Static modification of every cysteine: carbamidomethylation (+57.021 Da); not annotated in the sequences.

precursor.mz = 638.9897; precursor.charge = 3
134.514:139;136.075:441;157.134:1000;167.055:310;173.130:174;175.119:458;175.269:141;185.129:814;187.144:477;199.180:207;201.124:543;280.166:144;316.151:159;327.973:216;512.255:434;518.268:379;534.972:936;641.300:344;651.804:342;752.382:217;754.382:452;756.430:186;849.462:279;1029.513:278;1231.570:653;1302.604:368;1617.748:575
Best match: ALLDSLASDFQLEHAER
ID confidence: confident, 99%
Other candidates: none in contention
Molecular formula: C83H131N23O29
Theoretical neutral mass: 1913.9483 Da
Error: -0.5 ppm
Bond coverage: 9 of 16
Source protein: Adenylosuccinate lyase (purB, Q9I0K9)
Precursor neutral mass: 1913.947 Da
Peptide ends: one end was not made by the enzyme
Peak assignments:
  157.134 a2
  173.130 SL-CO internal
  175.119 y1
  185.129 b2
  201.124 SL internal
  316.151 LDS internal
  512.255 y4
  641.300 y5
  651.804 y11²⁺
  754.382 y6
  1029.513 y8
  1231.570 y10
  1302.604 y11
  1617.748 y14

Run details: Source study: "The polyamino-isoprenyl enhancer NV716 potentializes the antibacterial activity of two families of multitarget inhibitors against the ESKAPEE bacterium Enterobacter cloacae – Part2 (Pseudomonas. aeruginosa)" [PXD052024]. The sample was obtained from Pseudomonas aeruginosa BWHPSA046. Recorded for this sample: strain: PAO1; material: total cell lysate; extract: streptavidin enrichment of desthiobiotin-clicked proteins. Proteins were subjected to digestion with trypsin. Acquisition instrument: Q Exactive Plus. The software merged each recognised isotope cluster into one peak at charge 1.